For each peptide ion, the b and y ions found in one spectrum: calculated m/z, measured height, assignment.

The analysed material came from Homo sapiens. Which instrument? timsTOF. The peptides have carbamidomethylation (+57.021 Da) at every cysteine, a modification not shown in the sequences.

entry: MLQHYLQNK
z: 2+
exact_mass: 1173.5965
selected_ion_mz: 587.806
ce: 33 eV
|| ProductMz || rel_int [%] || assignment ||
|| 389.214 || 64 || y3 ||
|| 502.298 || 47 || y4 ||
|| 665.362 || 100 || y5 ||
|| 673.313 || 49 || b5 ||
|| 786.397 || 52 || b6 ||
|| 802.421 || 71 || y6 ||
|| 914.455 || 51 || b7 ||
|| 930.479 || 63 || y7 ||
|| 1028.498 || 34 || b8 ||
$$$$

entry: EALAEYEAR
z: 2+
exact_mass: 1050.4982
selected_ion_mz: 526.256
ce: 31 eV
|| ProductMz || rel_int [%] || assignment ||
|| 201.087 || 9 || b2 ||
|| 246.156 || 5 || y2 ||
|| 314.171 || 9 || b3 ||
|| 375.199 || 7 || y3 ||
|| 385.208 || 2 || b4 ||
|| 538.262 || 20 || y4 ||
|| 667.305 || 34 || y5 ||
|| 738.342 || 100 || y6 ||
|| 851.426 || 57 || y7 ||
|| 922.463 || 4 || y8 ||
$$$$

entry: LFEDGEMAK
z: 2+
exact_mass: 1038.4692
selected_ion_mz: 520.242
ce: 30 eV
|| ProductMz || rel_int [%] || assignment ||
|| 261.160 || 35 || b2 ||
|| 349.190 || 27 || y3 ||
|| 390.202 || 28 || b3 ||
|| 478.233 || 29 || y4 ||
|| 535.254 || 66 || y5 ||
|| 650.281 || 52 || y6 ||
|| 779.324 || 100 || y7 ||
|| 926.392 || 40 || y8 ||
$$$$

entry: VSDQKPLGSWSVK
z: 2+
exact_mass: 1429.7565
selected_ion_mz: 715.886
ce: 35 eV
|| ProductMz || rel_int [%] || assignment ||
|| 302.135 || 33 || b3 ||
|| 333.213 || 34 || y3 ||
|| 430.193 || 27 || b4 ||
|| 519.293 || 46 || y4 ||
|| 558.288 || 54 || b5 ||
|| 606.325 || 64 || y5 ||
|| 655.341 || 36 || b6 ||
|| 663.346 || 51 || y6 ||
|| 768.425 || 47 || b7 ||
|| 825.446 || 28 || b8 ||
|| 873.483 || 100 || y8 ||
|| 912.479 || 50 || b9 ||
|| 1001.578 || 34 || y9 ||
|| 1098.558 || 61 || b10 ||
|| 1185.590 || 15 || b11 ||
|| 1244.663 || 25 || y11 ||
|| 1284.658 || 24 || b12 ||
$$$$

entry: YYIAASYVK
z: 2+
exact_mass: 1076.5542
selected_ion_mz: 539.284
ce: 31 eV
|| ProductMz || rel_int [%] || assignment ||
|| 246.181 || 5 || y2 ||
|| 327.134 || 33 || b2 ||
|| 409.245 || 5 || y3 ||
|| 440.218 || 7 || b3 ||
|| 496.277 || 29 || y4 ||
|| 567.314 || 25 || y5 ||
|| 582.292 || 5 || b5 ||
|| 638.351 || 58 || y6 ||
|| 669.324 || 12 || b6 ||
|| 751.435 || 100 || y7 ||
|| 832.388 || 5 || b7 ||
|| 914.498 || 3 || y8 ||
|| 931.456 || 5 || b8 ||
$$$$

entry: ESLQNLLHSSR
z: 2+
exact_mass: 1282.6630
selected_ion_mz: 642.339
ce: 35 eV
|| ProductMz || rel_int [%] || assignment ||
|| 262.151 || 100 || y2 ||
|| 349.183 || 51 || y3 ||
|| 458.225 || 73 || b4 ||
|| 486.242 || 87 || y4 ||
|| 599.326 || 97 || y5 ||
|| 712.410 || 37 || y6 ||
|| 798.436 || 64 || b7 ||
|| 826.453 || 41 || y7 ||
|| 935.495 || 54 || b8 ||
|| 954.512 || 91 || y8 ||
|| 1067.596 || 76 || y9 ||
$$$$

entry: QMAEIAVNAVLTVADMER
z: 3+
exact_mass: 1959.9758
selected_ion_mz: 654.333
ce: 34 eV
|| ProductMz || rel_int [%] || assignment ||
|| 331.143 || 33 || b3 ||
|| 435.202 || 82 || y3 ||
|| 573.270 || 30 || b5 ||
|| 621.266 || 36 || y5 ||
|| 644.307 || 71 || b6 ||
|| 720.334 || 43 || y6 ||
|| 743.376 || 53 || b7 ||
|| 821.382 || 100 || y7 ||
|| 928.456 || 73 || b9 ||
|| 934.466 || 37 || y8 ||
|| 1033.535 || 39 || y9 ||
|| 1104.572 || 29 || y10 ||
$$$$

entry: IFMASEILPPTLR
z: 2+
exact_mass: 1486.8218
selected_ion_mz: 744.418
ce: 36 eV
|| ProductMz || rel_int [%] || assignment ||
|| 261.160 || 13 || b2 ||
|| 389.251 || 9 || y3 ||
|| 392.200 || 21 || b3 ||
|| 463.237 || 10 || b4 ||
|| 486.303 || 13 || y4 ||
|| 550.269 || 12 || b5 ||
|| 583.356 || 100 || y5 ||
|| 679.312 || 30 || b6 ||
|| 696.440 || 80 || y6 ||
|| 792.396 || 9 || b7 ||
|| 809.524 || 20 || y7 ||
|| 905.480 || 8 || b8 ||
|| 938.567 || 59 || y8 ||
|| 1002.533 || 10 || b9 ||
|| 1025.599 || 12 || y9 ||
|| 1096.636 || 10 || y10 ||
|| 1099.586 || 5 || b10 ||
|| 1227.677 || 8 || y11 ||
$$$$

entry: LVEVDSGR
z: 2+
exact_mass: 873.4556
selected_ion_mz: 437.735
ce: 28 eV
|| ProductMz || rel_int [%] || assignment ||
|| 213.160 || 3 || b2 ||
|| 232.140 || 5 || y2 ||
|| 319.172 || 15 || y3 ||
|| 342.202 || 10 || b3 ||
|| 434.199 || 13 || y4 ||
|| 533.268 || 17 || y5 ||
|| 556.298 || 2 || b5 ||
|| 662.310 || 100 || y6 ||
|| 761.379 || 19 || y7 ||
$$$$

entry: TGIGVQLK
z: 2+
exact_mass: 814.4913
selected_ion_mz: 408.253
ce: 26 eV
|| ProductMz || rel_int [%] || assignment ||
|| 260.197 || 42 || y2 ||
|| 388.255 || 25 || y3 ||
|| 487.324 || 63 || y4 ||
|| 544.345 || 100 || y5 ||
|| 657.429 || 50 || y6 ||
|| 669.393 || 20 || b7 ||
|| 714.451 || 43 || y7 ||
$$$$

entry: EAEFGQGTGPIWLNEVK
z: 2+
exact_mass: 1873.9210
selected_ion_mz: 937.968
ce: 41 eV
|| ProductMz || rel_int [%] || assignment ||
|| 201.087 || 16 || b2 ||
|| 246.181 || 33 || y2 ||
|| 330.130 || 35 || b3 ||
|| 375.224 || 23 || y3 ||
|| 477.198 || 19 || b4 ||
|| 489.267 || 29 || y4 ||
|| 534.219 || 36 || b5 ||
|| 602.351 || 100 || y5 ||
|| 662.278 || 66 || b6 ||
|| 719.299 || 37 || b7 ||
|| 788.430 || 71 || y6 ||
|| 820.347 || 35 || b8 ||
|| 877.369 || 23 || b9 ||
|| 901.514 || 7 || y7 ||
|| 974.421 || 11 || b10 ||
|| 998.567 || 67 || y8 ||
|| 1055.588 || 47 || y9 ||
|| 1087.505 || 18 || b11 ||
|| 1156.636 || 20 || y10 ||
|| 1213.658 || 46 || y11 ||
|| 1273.585 || 21 || b12 ||
|| 1341.716 || 8 || y12 ||
|| 1386.669 || 8 || b13 ||
|| 1398.738 || 10 || y13 ||
|| 1500.712 || 14 || b14 ||
|| 1545.806 || 13 || y14 ||
$$$$

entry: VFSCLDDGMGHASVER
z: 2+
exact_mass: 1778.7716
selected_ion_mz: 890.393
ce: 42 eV
|| ProductMz || rel_int [%] || assignment ||
|| 304.162 || 72 || y2 ||
|| 490.262 || 59 || y4 ||
|| 561.299 || 84 || y5 ||
|| 698.358 || 60 || y6 ||
|| 722.318 || 63 || b6 ||
|| 755.379 || 22 || y7 ||
|| 837.345 || 20 || b7 ||
|| 886.420 || 100 || y8 ||
|| 943.441 || 43 || y9 ||
|| 1025.407 || 50 || b9 ||
|| 1058.468 || 28 || y10 ||
|| 1173.495 || 29 || y11 ||
|| 1219.487 || 22 || b11 ||
|| 1533.642 || 52 || y14 ||
|| 1605.667 || 17 || b15 ||
$$$$

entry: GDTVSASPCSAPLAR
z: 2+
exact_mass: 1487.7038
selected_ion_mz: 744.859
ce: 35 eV
|| ProductMz || rel_int [%] || assignment ||
|| 274.103 || 40 || b3 ||
|| 359.240 || 24 || y3 ||
|| 373.172 || 28 || b4 ||
|| 456.293 || 29 || y4 ||
|| 460.204 || 41 || b5 ||
|| 527.330 || 24 || y5 ||
|| 531.241 || 29 || b6 ||
|| 614.362 || 23 || y6 ||
|| 618.273 || 42 || b7 ||
|| 774.393 || 9 || y7 ||
|| 871.445 || 100 || y8 ||
|| 875.356 || 8 || b9 ||
|| 958.477 || 56 || y9 ||
|| 962.388 || 23 || b10 ||
|| 1029.515 || 40 || y10 ||
|| 1033.426 || 21 || b11 ||
|| 1116.547 || 34 || y11 ||
|| 1215.615 || 21 || y12 ||
$$$$

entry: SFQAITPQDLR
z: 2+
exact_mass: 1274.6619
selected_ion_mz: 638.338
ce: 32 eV
|| ProductMz || rel_int [%] || assignment ||
|| 288.203 || 40 || y2 ||
|| 363.166 || 21 || b3 ||
|| 434.203 || 12 || b4 ||
|| 628.341 || 100 || y5 ||
|| 648.335 || 17 || b6 ||
|| 729.389 || 79 || y6 ||
|| 842.473 || 47 || y7 ||
|| 913.510 || 11 || y8 ||
|| 1041.569 || 13 || y9 ||
|| 1101.557 || 23 || b10 ||
|| 1188.637 || 42 || y10 ||
$$$$